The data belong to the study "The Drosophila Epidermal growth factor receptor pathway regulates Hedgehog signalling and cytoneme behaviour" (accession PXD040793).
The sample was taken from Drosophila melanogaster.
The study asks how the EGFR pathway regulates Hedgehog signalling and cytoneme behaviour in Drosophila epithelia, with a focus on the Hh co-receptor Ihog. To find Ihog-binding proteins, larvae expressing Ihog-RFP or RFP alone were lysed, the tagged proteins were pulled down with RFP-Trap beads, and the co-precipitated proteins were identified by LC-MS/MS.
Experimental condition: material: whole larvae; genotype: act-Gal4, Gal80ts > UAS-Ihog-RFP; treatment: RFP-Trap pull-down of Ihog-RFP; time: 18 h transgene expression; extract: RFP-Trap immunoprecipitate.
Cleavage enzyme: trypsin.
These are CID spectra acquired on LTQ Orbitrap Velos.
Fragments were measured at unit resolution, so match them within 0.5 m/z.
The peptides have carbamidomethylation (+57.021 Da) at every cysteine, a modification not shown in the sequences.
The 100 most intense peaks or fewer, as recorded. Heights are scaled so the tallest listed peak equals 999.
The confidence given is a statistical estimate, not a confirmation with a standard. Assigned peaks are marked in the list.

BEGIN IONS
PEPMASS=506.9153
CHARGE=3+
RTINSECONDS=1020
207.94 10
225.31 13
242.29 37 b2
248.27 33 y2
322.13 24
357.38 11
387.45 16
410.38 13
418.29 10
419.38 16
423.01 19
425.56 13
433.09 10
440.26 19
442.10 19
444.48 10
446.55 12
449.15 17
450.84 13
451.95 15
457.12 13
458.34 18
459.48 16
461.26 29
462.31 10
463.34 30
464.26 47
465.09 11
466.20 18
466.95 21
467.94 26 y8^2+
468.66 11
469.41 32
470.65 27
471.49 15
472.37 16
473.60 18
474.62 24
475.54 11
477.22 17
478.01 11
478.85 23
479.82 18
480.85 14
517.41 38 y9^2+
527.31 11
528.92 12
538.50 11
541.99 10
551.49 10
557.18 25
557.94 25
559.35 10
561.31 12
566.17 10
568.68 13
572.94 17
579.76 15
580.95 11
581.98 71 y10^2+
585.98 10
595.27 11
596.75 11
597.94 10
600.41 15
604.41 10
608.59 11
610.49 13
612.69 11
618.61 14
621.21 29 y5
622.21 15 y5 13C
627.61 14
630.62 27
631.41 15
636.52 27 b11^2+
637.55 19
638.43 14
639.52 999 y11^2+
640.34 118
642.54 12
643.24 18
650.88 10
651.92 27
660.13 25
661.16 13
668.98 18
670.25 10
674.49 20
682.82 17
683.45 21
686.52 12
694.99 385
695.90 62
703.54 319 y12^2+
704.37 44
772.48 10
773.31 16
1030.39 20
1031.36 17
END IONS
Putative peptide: IQDEVNAKDEETK - 99%
Intensity explained: 45% | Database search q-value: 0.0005 | Precursor neutral mass: 1517.724 Da | Residues the ladder does not order: N6-K8, D9-E11, T12-K13